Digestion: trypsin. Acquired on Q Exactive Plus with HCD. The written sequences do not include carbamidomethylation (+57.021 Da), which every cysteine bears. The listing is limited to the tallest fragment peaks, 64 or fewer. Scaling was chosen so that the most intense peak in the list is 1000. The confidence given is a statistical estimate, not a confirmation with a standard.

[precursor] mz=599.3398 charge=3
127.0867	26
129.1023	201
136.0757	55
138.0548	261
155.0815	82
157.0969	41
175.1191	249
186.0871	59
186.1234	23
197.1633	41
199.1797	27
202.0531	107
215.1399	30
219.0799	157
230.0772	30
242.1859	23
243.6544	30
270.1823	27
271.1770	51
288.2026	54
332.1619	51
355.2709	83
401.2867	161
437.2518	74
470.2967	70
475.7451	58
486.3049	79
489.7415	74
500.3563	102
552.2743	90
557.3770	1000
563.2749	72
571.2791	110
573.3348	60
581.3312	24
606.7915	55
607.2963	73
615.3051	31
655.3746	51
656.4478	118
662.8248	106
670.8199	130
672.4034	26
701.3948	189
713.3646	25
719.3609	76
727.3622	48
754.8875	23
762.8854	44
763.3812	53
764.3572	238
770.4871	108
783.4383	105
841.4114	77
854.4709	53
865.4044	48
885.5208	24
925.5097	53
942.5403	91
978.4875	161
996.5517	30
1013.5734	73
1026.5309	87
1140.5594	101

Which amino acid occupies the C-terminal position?
R = arginine.

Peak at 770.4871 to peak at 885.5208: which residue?
A difference of 115.0337 is observed; it matches aspartate (D), residue mass 115.0269.

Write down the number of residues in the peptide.
17 amino acid residues.

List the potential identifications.
KLLDQGQAGDNVGVLLR (firm, 99%)

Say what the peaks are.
{"557.3770": "y5", "175.1191": "y1", "129.1023": "int(VG-CO)", "401.2867": "y3", "656.4478": "y6", "770.4871": "y7", "783.4383": "b7", "500.3563": "y4", "1140.5594": "b11", "942.5403": "y9", "1026.5309": "b10", "355.2709": "b3", "1013.5734": "y10", "470.2967": "b4", "186.0871": "int(QG)", "288.2026": "y2", "925.5097": "y9-NH3", "854.4709": "b8", "655.3746": "b6", "271.1770": "y2-NH3", "157.0969": "int(VG)", "230.0772": "int(DN)", "996.5517": "y10-NH3", "270.1823": "int(GVL)", "885.5208": "y8", "581.3312": "b5-NH3", "242.1859": "b2"}

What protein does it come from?
Elongation factor Tu (tufA, Q99QM0), residues 266 to 282.

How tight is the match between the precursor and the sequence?
Theory gives m/z 599.3390; the error is then +1.3 ppm.